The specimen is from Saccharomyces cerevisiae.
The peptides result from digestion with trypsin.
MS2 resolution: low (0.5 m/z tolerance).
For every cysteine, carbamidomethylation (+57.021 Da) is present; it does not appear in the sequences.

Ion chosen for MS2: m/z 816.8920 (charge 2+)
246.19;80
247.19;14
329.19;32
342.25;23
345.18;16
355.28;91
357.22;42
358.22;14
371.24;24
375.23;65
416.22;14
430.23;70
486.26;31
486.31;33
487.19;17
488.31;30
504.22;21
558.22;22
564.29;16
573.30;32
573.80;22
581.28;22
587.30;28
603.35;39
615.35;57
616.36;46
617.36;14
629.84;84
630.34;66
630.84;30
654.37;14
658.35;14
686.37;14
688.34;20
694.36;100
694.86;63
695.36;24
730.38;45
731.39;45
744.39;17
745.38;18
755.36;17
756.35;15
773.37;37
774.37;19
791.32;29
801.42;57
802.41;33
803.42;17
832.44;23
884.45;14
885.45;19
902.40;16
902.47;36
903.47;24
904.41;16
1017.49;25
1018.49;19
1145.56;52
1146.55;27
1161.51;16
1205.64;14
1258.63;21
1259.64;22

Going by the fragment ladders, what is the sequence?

The neutral mass calculated from the precursor m/z 816.8920 and charge 2+ is 1631.769 Da.

From the C-terminus, the y series, with water plus one proton (19.018) as its origin:
y2 246.19: +227.17 = a gap, perhaps A + R, or K/Q + V, or L/I + N
y3 375.23: +129.04 = E
y4 488.31: +113.08 = L/I
y6 731.39: +243.08 = a gap, perhaps D + K/Q, or E + N, or G + W, or R + S
y7 832.44: +101.05 = T
y8 903.47: +71.03 = A
y9 1018.49: +115.02 = D
Gap from the last y ion to MH+: 614.29 = an unread stretch

b ladder as read from the N-terminus, with a proton (1.007) as the base:
b(n) 355.28: +354.27 = an unread stretch
b(n) 486.31: +131.03 = M
b(n) 615.35: +129.04 = E
b(n) 730.38: +115.03 = D
b(n) 801.42: +71.04 = A
b(n) 902.47: +101.05 = T
b(n) 1017.49: +115.02 = D
b(n) 1145.56: +128.07 = K/Q
b(n) 1258.63: +113.07 = L/I
Gap from the last b ion to MH+ - H2O: 356.14 = an unread stretch

Sequence with mass gaps: <gap 354.27>MEDATD(K/Q)LE<gap 227.17>. Read L as L or I.

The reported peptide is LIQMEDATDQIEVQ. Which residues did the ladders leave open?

Gap 354.27 -> LIQ (354.227)
Gap 227.17 -> VQ (227.127)
Whole peptide: calculated 1631.771 Da, measured 1631.769.

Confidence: very strong
Peaks accounted for: 246.19 [y2] | 375.23 [y3] | 488.31 [y4] | 731.39 [y6] | 832.44 [y7] | 903.47 [y8] | 1018.49 [y9] | 355.28 [b3] | 486.31 [b4] | 615.35 [b5] | 730.38 [b6] | 801.42 [b7] | 902.47 [b8] | 1017.49 [b9] | 1145.56 [b10] | 1258.63 [b11] | 884.45 [b8-H2O] | 587.30 [a5] | 885.45 [b8-NH3 or y8-H2O] | 802.41 [b7 M+1] | 904.41 [y8 M+1] | 1146.55 [b10 M+1]